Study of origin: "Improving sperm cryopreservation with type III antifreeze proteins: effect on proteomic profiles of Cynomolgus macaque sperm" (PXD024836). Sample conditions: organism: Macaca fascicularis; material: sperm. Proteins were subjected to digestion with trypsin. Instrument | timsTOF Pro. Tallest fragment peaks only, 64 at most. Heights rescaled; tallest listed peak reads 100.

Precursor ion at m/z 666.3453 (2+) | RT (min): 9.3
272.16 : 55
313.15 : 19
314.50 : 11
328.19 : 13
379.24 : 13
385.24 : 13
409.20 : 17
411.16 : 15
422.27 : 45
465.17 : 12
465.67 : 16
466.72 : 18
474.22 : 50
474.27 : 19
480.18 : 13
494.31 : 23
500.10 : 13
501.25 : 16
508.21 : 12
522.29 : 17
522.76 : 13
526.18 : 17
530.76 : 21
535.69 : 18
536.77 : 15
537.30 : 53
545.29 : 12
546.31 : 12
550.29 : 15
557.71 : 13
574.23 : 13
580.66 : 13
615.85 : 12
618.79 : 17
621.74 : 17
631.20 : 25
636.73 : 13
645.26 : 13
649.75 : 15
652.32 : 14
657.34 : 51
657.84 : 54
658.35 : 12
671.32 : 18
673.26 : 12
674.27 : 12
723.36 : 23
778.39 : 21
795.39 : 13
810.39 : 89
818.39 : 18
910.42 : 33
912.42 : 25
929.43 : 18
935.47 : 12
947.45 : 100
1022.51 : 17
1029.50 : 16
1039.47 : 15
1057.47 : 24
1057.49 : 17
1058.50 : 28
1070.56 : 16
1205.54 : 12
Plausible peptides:
1. TGLIHSADDFKK | near certain, 99%
Formula: C59H94N16O19
Precursor error: -9.1 ppm
Neutral mass: 1330.676 Da
Marked peaks: 947.45 (y8) | 810.39 (y7) | 272.16 (b3) | 657.84 (parent-NH3^2) | 537.30 (y4) | 657.34 (parent-H2O^2) | 474.22 (y8^2) | 422.27 (y3) | 910.42 (b9) | 723.36 (y6) | 494.31 (a5) | 530.76 (y9^2) | 929.43 (y8-H2O) | 1057.49 (b10) | 522.29 (b5) | 1029.50 (a10) | 1039.47 (b10-H2O) | 411.16 (HSAD internal) | 652.32 (y5) | 385.24 (b4) | 795.39 (b8)